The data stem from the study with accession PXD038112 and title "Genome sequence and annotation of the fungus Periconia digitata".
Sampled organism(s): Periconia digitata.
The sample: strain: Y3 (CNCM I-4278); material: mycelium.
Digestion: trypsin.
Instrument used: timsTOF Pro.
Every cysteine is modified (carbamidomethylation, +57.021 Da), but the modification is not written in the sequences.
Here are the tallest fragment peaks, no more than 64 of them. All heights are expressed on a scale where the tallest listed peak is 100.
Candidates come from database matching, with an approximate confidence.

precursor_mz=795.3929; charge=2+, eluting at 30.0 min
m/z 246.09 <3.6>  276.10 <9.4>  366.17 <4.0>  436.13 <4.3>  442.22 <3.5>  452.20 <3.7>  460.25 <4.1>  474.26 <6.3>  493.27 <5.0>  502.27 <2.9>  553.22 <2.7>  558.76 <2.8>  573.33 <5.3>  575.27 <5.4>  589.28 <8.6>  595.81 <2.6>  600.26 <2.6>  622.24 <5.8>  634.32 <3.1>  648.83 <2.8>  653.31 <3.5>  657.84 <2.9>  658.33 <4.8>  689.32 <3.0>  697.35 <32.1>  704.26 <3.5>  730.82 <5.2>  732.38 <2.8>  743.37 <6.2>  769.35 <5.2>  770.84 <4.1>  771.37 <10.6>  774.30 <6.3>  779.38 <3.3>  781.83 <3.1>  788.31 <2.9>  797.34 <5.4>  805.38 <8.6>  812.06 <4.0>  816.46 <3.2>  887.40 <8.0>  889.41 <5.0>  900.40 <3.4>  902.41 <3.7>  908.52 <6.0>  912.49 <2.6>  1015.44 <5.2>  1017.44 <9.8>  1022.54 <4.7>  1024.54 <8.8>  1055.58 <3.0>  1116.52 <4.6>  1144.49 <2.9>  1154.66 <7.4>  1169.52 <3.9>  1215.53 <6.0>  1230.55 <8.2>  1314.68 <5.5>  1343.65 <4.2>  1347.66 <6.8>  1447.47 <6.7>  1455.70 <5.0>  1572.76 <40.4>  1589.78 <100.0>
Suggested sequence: VFINVDKPQICPC [almost certain]
Modified residues: only the fixed ones
Calculated mass: 1588.7742 Da
Precursor mass error: -1.8 ppm
Share of listed intensity explained: 46%
Backbone bonds with an ion: 8 of 12
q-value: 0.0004
Protein match: Zinc finger CHCC-type domain-containing protein (PDIGIT_LOCUS2939, A0A9W4U601)
Residues: 147-159
Protein's organism: Periconia digitata
Neutral mass: 1588.771 Da
Stretches of unproven order: V1-F2, P8-I10, P12-C13
Assignments: 276.10 y2, 436.13 y3, 558.76 y9^2+, 573.33 b5, 648.83 b11-18^2+, 657.84 b11^2+, 697.35 b12-18^2+, 816.46 b7, 902.41 y7, 1017.44 y8, 1024.54 b9-17, 1116.52 y9, 1154.66 b10, 1230.55 y10, 1314.68 b11, 1343.65 y11, 1589.78 prec